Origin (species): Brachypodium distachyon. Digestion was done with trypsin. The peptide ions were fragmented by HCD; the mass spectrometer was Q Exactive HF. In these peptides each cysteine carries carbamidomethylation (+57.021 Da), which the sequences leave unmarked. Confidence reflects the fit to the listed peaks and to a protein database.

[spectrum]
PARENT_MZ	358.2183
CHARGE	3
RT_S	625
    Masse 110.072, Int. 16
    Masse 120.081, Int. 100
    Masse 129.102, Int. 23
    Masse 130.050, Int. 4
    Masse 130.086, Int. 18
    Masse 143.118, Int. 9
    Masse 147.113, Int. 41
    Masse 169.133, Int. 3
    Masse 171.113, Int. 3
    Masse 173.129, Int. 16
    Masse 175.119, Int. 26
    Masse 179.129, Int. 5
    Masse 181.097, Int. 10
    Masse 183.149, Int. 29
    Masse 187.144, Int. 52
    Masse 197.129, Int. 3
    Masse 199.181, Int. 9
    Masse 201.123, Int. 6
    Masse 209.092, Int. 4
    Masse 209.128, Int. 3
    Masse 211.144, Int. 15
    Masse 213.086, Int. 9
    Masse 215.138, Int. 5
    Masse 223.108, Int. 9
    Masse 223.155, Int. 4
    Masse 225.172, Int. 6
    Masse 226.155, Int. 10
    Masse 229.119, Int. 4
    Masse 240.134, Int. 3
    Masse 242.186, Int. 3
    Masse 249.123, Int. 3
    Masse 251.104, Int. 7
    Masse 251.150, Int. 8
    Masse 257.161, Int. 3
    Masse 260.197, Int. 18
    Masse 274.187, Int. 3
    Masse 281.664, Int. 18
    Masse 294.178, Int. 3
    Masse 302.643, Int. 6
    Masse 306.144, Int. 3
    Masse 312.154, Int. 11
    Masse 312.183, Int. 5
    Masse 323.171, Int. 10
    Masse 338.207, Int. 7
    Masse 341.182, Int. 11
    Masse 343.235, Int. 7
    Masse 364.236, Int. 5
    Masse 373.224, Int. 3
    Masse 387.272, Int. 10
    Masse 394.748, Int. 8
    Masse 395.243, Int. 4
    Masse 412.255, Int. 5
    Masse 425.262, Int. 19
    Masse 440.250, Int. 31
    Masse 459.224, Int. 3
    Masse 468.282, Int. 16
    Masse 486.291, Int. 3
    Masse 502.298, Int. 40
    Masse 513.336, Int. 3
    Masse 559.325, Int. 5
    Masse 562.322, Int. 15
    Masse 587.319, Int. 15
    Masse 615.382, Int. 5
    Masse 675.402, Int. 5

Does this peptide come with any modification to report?
None to report.

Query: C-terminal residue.
The residue is arginine (R).

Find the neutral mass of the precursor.
With 1.00728 as the proton mass, (m/z − 1.00728) × 3 = 1071.633 Da.

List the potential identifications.
NGLLLHIHR (99%)

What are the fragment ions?
175.119 y1, 425.262 y3, 562.322 y4, 281.664 y4^2, 675.402 y5, 338.207 y5^2, 394.748 y6^2, 257.161 a3, 110.072 imm. H